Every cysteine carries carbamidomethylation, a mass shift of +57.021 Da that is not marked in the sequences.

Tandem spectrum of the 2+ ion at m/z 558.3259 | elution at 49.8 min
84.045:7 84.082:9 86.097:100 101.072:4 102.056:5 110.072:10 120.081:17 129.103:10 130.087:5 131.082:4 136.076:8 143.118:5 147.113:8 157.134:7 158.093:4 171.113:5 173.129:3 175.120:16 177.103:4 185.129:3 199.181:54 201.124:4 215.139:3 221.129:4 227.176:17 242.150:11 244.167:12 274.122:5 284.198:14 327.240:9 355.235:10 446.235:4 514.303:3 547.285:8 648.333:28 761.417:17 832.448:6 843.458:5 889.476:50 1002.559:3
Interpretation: LLGAITTAAER (99%)
Chemical formula: C48H86N14O16
Mass error: +2.4 ppm
Explained intensity: 77%
Bond coverage: 8 of 10
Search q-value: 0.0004
Species: Homo sapiens
Annotation:
84.045 7 imm E-H2O
84.082 9 unknown
86.097 100 imm L/I
101.072 4 unknown
102.056 5 imm E
110.072 10 unknown
120.081 17 unknown
129.103 10 unknown
130.087 5 unknown
131.082 4 unknown
136.076 8 unknown
143.118 5 LG-CO internal
147.113 8 unknown
157.134 7 AI-CO internal
158.093 4 y(1)-NH3
171.113 5 LG internal
173.129 3 unknown
175.120 16 y(1)
177.103 4 unknown
185.129 3 AI internal
199.181 54 a(2)
201.124 4 unknown
215.139 3 IT internal
221.129 4 unknown
227.176 17 b(2)
242.150 11 LGA internal
244.167 12 unknown
274.122 5 unknown
284.198 14 b(3)
327.240 9 a(4)
355.235 10 b(4)
446.235 4 y(4)
514.303 3 unknown
547.285 8 y(5)
648.333 28 y(6)
761.417 17 y(7)
832.448 6 y(8)
843.458 5 unknown
889.476 50 y(9)
1002.559 3 y(10)

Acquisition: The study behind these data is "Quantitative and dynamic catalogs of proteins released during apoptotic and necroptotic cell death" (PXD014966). organism=Homo sapiens. Conditions of this sample: time: 1 h; method: label-free. Proteins were proteolysed with trypsin. Fragmentation mode: HCD.